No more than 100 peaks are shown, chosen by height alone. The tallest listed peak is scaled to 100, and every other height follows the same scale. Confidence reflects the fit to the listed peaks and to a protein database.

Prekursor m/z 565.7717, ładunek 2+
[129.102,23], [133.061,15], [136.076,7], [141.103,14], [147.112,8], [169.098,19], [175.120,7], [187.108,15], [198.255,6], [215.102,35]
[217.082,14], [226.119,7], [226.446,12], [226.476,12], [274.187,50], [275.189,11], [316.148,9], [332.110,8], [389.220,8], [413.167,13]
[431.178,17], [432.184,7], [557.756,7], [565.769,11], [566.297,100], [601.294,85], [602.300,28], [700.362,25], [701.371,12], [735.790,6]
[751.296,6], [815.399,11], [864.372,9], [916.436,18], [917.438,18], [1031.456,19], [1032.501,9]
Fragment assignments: y_1 +R = 175.120, y_2 +V = 274.187, y_3 +D = 389.220, y_5 +PD = 601.294, y_6 +V = 700.362, y_7 +D = 815.399, y_8 +T = 916.436, y_9 +D = 1031.456, b_2 +VD = 215.102, b_3 +T = 316.148, b_4 +D = 431.178, b_4-H2O = 413.167, a_2 = 187.108, prec++ = 565.769, int(DT) = 217.082, int(DTD) = 332.110, y_2 isotope = 275.189, b_4 isotope = 432.184, y_5 isotope = 602.300, y_6 isotope = 701.371, y_8 isotope = 917.438
ID: VDTDVPDDVR
Estimated confidence: 0.99
PTMs: none
Share of listed intensity explained: 62%
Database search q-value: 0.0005
Neutral mass: 1129.529 Da
Residues whose order the peaks leave open: P6-D7

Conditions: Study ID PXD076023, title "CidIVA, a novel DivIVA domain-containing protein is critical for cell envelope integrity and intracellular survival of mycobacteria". Sample details: organism: Mycobacterium smegmatis; material: cell lysate immunoprecipitate; treatment: anti-FLAG pull-down; time: 12 h growth. Proteins were digested with trypsin. Mass spectrometer: orbitrap. Fragmentation method: HCD.